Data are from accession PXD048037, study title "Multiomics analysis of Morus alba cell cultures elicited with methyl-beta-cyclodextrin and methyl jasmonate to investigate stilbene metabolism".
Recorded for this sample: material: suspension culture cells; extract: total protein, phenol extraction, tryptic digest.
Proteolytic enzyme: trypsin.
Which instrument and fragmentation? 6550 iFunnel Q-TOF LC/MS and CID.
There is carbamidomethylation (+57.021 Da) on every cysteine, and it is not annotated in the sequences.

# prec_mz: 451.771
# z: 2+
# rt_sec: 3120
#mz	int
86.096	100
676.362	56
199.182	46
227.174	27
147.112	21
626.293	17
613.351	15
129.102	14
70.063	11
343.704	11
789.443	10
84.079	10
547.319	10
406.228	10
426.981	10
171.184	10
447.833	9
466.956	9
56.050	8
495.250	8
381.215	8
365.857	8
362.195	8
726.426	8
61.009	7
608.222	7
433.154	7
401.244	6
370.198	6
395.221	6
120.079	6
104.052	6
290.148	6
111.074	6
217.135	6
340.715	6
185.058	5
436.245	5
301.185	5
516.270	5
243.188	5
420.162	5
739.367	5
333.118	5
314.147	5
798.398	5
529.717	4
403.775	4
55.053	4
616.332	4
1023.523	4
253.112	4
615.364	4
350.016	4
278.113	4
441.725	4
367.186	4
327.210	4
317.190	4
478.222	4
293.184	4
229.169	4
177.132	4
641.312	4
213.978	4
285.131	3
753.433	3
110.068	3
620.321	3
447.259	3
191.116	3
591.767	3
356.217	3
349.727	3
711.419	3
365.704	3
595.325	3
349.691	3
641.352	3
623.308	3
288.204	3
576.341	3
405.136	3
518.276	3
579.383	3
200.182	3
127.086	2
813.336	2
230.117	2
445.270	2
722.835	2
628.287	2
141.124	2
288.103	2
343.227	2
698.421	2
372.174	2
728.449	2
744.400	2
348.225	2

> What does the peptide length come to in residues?
8 residues.

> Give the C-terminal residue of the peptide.
Lysine (K).

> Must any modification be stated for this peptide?
Negative.

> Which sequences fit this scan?
LLEFVGPK - very high, 98%

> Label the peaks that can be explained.
70.06 [imm P]; 84.08 [imm K-NH3]; 86.10 [imm L/I]; 120.08 [imm F]; 129.10 [y1-H2O]; 147.11 [y1]; 199.18 [a2]; 227.17 [b2]; 301.19 [y3]; 356.22 [b3]; 547.32 [y5]; 676.36 [y6]; 789.44 [y7]